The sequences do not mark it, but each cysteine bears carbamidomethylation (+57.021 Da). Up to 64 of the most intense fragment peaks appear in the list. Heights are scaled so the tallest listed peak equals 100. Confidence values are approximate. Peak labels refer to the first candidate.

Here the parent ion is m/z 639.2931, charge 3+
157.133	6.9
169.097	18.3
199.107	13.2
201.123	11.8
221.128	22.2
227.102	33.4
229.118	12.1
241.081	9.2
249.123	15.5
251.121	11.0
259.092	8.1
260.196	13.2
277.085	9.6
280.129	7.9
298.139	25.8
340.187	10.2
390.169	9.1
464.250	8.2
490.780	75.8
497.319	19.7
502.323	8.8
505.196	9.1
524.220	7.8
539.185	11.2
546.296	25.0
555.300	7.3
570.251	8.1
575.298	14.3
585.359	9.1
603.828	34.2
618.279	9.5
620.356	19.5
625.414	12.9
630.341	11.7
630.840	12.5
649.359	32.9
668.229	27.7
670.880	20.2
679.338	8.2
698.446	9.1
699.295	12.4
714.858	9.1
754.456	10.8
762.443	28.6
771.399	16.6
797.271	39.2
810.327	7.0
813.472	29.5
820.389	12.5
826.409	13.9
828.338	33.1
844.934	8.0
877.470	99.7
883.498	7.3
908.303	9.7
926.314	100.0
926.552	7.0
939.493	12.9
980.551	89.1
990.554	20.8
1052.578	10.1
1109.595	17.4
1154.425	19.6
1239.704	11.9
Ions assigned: 260.20 [y2 +LK], 502.32 [y4 +EL], 649.36 [y5 +M[+15.9949]], 762.44 [y6 +I], 877.47 [y7 +D], 990.55 [y8 +I], 539.19 [b5], 668.23 [b6 +E], 797.27 [b7 +E], 926.31 [b8 +E], 1154.43 [b10 +ID], 585.36 [y5-CH4SO], 698.45 [y6-CH4SO], 813.47 [y7-CH4SO], 926.55 [y8-CH4SO], 169.10 [b2-NH3], 570.25 [b6-H3PO4], 699.30 [b7-H3PO4], 828.34 [b8-H3PO4], 908.30 [b8-H2O], 390.17 [int. IM[+15.9949]E], 505.20 [int. DIM[+15.9949]E]
Top candidate: KGS[+79.9663]GEEEEIDIM[+15.9949]ELLK, 0.99
Modifications: phosphorylation on S3 and oxidation on M12
Calculated monoisotopic mass: 1914.8533 Da
Mass error: +2.2 ppm
Matched intensity: 44%
Source protein: Titin (Ttn, A2ASS6)
Protein positions: 9457-9472
Species: Mus musculus
Observed mass: 1914.857 Da

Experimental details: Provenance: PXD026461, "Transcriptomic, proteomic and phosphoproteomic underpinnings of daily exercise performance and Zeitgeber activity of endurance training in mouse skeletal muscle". organism=Mus musculus.